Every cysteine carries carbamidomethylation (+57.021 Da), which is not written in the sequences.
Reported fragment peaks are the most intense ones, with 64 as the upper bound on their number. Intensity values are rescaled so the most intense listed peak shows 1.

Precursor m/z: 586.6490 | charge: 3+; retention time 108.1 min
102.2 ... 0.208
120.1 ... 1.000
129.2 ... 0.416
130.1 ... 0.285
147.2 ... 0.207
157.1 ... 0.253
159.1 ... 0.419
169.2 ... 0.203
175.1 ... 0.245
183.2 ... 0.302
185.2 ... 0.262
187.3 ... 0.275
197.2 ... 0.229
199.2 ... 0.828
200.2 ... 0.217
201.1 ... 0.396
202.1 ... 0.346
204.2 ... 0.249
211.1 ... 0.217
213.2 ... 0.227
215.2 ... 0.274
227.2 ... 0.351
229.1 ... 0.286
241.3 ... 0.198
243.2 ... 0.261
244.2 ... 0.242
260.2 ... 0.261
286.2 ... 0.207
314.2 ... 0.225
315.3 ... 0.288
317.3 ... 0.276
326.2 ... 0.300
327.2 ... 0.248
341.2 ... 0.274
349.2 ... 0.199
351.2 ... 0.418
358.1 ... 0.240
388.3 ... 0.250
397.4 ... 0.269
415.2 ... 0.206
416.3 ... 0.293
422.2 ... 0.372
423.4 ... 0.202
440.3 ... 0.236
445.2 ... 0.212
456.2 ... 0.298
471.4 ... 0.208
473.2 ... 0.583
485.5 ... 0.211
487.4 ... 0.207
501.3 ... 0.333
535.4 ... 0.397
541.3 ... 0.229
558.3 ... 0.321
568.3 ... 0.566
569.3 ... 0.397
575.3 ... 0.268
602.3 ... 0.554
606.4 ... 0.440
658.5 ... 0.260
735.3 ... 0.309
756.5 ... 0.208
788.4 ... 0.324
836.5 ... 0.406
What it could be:
1. LLSNFFAQTEALAFGK as its M+1 isotope | probable
2. EGWDNPNVFVIAKLR | outside chance
The fragments do not clearly separate these candidates.
Backbone bonds with an ion: 11 of 15; Neutral mass: 1756.925 Da (M+1 peak); Order not shown by the fragments: N4-F5, F6-Q8
Ion assignments (first sequence): F immonium 120.1, y1-H2O 129.2, y1 147.2, a2 199.2, y2 204.2, b2 227.2, a3 286.2, b3 314.2, y3 351.2, y4 422.2, y5 535.4, b5-NH3 558.3, b5 575.3, y6 606.4, y7 735.3, y8 836.5

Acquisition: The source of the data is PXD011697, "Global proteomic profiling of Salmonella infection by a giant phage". Source species: Salmonella phage SPN3US. Digestion of the proteins employed trypsin. These spectra were measured on Orbitrap Fusion Lumos. The fragment scans are low resolution (about ±0.5 m/z).